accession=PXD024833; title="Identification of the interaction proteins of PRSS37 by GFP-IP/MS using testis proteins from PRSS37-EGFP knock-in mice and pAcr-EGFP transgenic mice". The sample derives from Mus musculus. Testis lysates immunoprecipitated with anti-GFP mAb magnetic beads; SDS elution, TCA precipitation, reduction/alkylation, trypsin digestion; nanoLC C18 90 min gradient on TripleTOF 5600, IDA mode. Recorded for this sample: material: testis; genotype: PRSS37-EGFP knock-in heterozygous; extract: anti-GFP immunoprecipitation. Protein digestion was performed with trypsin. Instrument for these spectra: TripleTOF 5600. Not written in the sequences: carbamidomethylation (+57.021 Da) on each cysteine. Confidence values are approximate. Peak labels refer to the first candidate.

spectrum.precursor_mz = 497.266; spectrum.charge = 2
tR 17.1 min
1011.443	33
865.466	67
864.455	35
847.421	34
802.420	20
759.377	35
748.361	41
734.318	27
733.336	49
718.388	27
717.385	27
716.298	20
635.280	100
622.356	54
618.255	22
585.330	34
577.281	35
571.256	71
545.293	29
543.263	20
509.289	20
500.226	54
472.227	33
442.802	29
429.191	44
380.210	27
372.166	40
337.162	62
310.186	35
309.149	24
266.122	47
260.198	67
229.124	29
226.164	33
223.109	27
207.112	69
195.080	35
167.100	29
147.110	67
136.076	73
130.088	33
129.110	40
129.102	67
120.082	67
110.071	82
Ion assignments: 147.110 y1, 260.198 y2, 622.356 y6, 380.210 y7^2, 372.166 b3, 429.191 b4, 500.226 b5, 571.256 b6, 734.318 b7, 847.421 b8, 129.102 y1-18, 130.088 y1-17, 207.112 a2, 472.227 a5, 266.122 internal HGA, 337.162 internal HGAA, 110.071 imm. H, 136.076 imm. Y
Peptide candidates: {"AYHGAAYLK": "fairly high, 90%"}
PTMs: none
Formula: C47H68N12O12
Monoisotopic mass: 992.5080 Da